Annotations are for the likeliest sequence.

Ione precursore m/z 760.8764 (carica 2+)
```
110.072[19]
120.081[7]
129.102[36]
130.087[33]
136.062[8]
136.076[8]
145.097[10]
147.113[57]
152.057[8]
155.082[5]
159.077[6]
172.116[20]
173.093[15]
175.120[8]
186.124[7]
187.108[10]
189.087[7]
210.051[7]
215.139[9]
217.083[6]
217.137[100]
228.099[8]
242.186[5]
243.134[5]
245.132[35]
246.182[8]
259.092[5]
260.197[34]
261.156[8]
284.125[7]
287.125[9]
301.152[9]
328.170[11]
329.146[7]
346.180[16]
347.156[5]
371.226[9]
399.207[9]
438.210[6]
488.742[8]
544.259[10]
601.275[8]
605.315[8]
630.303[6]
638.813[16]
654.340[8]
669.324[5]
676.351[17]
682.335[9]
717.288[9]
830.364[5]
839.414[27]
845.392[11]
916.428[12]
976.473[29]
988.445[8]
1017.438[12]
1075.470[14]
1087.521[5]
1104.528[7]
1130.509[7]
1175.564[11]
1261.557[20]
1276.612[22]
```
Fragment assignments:
ion	m/z
y1 +K	147.11
y2 +I	260.20
y5 +SEE	605.32
y6 +A	676.35
y7 +Y	839.41
y8 +H	976.47
y8²⁺	488.74
y9 +Q	1104.53
y10 +A	1175.56
y11 +T	1276.61
y11²⁺	638.81
b2 +MI	245.13
b3 +T	346.18
b6 +AQH	682.34
b7 +Y	845.39
b8 +A	916.43
b11 +SEE	1261.56
y1-H2O	129.10
y1-NH3	130.09
y2-H2O	242.19
y3-H2O	371.23
y9-NH3²⁺	544.26
y11-NH3²⁺	630.30
b3-H2O	328.17
b4-H2O	399.21
a2	217.14
a6	654.34
internal TA-CO	145.10
internal TA-H2O	155.08
internal AS	159.08
internal TA	173.09
internal SE-CO	189.09
internal IT	215.14
internal SE	217.08
internal EI	243.13
internal EE	259.09
internal TAQ	301.15
internal TAQH	438.21
Imm-H	110.07
Imm-Y	136.08
Sequence: MITAQHYASEEIK (prob. 99%)
Chemical formula: C66H105N17O22S | Calculated mass: 1519.7341 Da | Intensity explained: 77% | Bonds covered: 9 of 12 | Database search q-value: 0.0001 | Taxon: Caenorhabditis elegans | Order taken from the database: M1-I2, S9-E11

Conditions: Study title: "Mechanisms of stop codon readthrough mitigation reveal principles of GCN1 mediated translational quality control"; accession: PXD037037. Organisms in this study: Caenorhabditis elegans and Homo sapiens. The protease used was trypsin. These are HCD spectra acquired on Q Exactive HF.